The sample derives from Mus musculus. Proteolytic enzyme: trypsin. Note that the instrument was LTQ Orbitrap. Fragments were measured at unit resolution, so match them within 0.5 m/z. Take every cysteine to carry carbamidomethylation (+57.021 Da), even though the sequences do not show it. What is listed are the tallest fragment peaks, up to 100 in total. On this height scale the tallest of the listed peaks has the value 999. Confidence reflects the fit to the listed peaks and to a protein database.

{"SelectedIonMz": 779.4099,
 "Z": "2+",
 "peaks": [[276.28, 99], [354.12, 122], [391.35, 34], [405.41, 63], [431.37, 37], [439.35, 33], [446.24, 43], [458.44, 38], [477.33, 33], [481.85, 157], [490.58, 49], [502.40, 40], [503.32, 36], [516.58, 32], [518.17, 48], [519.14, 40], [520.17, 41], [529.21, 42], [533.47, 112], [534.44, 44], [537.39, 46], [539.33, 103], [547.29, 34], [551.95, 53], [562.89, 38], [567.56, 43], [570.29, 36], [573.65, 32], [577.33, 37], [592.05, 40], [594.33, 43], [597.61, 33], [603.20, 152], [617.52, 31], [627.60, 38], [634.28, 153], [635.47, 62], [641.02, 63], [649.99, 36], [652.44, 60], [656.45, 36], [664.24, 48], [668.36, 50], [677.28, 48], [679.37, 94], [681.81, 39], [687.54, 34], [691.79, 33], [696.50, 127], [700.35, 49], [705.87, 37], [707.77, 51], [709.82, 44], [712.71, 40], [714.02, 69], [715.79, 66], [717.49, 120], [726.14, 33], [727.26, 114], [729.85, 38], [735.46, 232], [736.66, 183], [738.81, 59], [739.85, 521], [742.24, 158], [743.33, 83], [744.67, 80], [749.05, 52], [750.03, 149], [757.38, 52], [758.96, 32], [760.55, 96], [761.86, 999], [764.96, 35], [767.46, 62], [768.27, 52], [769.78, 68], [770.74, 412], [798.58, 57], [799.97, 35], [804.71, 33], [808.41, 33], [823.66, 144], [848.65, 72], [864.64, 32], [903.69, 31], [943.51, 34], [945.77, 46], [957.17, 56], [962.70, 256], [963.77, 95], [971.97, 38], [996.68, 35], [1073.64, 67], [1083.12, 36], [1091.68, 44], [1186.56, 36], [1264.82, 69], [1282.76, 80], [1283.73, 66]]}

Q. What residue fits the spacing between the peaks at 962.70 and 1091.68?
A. The gap is 128.98, which matches glutamate (E), residue mass 129.04.

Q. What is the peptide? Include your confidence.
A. [Gln->pyro-Glu]-QLELENLTTKETR (secure, 99%)

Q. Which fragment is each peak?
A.
y2: 276.28
b3: 354.12
y3: 405.41
a4: 439.35
y8++: 481.85
y4: 533.47
y4 13C: 534.44
y10++: 603.20
y5: 634.28
y5 13C: 635.47
y6-H2O: 717.49
y6: 735.46
p-H2O++: 770.74
b7: 823.66
y7: 848.65
y8: 962.70
y8 13C: 963.77
y9-H2O: 1073.64
y9: 1091.68
b11-H2O: 1264.82
b11: 1282.76
b11 13C: 1283.73

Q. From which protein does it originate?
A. Tyrosine-protein phosphatase non-receptor type 1 (Ptpn1, P35821), residues 157 to 169.

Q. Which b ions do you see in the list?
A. b3, b7 and b11.